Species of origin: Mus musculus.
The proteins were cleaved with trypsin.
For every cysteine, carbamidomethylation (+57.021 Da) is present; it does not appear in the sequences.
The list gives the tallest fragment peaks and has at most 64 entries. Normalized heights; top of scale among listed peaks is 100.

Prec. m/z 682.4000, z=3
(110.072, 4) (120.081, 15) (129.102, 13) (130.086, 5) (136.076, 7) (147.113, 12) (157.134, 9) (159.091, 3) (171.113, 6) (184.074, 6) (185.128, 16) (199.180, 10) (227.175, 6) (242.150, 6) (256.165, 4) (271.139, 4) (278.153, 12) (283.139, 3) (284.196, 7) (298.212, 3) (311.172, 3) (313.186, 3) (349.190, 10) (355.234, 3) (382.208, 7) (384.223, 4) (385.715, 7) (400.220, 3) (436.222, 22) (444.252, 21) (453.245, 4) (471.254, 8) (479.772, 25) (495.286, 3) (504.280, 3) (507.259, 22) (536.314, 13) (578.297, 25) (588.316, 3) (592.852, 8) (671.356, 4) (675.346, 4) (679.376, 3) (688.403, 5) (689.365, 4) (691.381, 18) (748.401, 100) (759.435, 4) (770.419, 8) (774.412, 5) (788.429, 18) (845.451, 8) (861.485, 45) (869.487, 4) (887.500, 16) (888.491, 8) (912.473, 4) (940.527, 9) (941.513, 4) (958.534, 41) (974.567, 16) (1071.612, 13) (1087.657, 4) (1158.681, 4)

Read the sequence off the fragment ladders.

A precursor at m/z 682.4000 with charge 3+ means a neutral mass of 2044.178 Da.

y series, C-terminal residue first, counted from water plus a proton (19.018):
y1 147.113: +128.095 = K
y2 278.153: +131.040 = M
y3 349.190: +71.037 = A
y4 436.222: +87.032 = S
y5 507.259: +71.037 = A
y6 578.297: +71.038 = A
y7 691.381: +113.084 = L/I
y8 748.401: +57.020 = G
y9 861.485: +113.084 = L/I
y10 974.567: +113.082 = L/I
y11 1087.657: +113.090 = L/I
y12 1158.681: +71.024 = A
Going from the last y ion to the whole peptide (MH+): 886.50 = a gap that this step does not resolve

b-ion series, N-terminus onward, starting at 1.007 (a proton):
b2 185.128: +184.121 = a gap, perhaps A + L/I
b3 256.165: +71.037 = A
b4 384.223: +128.058 = Q
b6 588.316: +204.093 = a gap, perhaps F + G
b7 689.365: +101.049 = T
b8 788.429: +99.064 = V
b9 887.500: +99.071 = V
b10 958.534: +71.034 = A
b11 1071.612: +113.078 = L/I

That gives {184.121}AQ{204.093}TVVALLLGLAASAMK; these steps do not settle the rest. Leu and Ile weigh the same, so both are written L.

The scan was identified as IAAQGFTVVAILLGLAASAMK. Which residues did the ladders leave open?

184.121 = IA (calculated 184.121)
204.093 = GF (calculated 204.090)
Total: 2044.175 Da calculated, 2044.178 Da from the precursor.

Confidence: very high, 99%
Assigned peaks: 147.113 -> y1 | 278.153 -> y2 | 349.190 -> y3 | 436.222 -> y4 | 507.259 -> y5 | 578.297 -> y6 | 691.381 -> y7 | 748.401 -> y8 | 861.485 -> y9 | 974.567 -> y10 | 1087.657 -> y11 | 1158.681 -> y12 | 185.128 -> b2 | 256.165 -> b3 | 384.223 -> b4 | 588.316 -> b6 | 689.365 -> b7 | 788.429 -> b8 | 887.500 -> b9 | 958.534 -> b10 | 1071.612 -> b11 | 129.102 -> y1-H2O | 130.086 -> y1-NH3 | 671.356 -> b7-H2O | 770.419 -> b8-H2O | 869.487 -> b9-H2O | 940.527 -> b10-H2O | 941.513 -> b10-NH3 | 157.134 -> a2 | 171.113 -> internal VA | 199.180 -> internal IL-CO | 227.175 -> internal IL | 242.150 -> internal GLA | 271.139 -> internal AAQ | 284.196 -> internal VAI | 298.212 -> internal AIL | 313.186 -> internal GLAA | 355.234 -> internal LGLA | 120.081 -> immonium F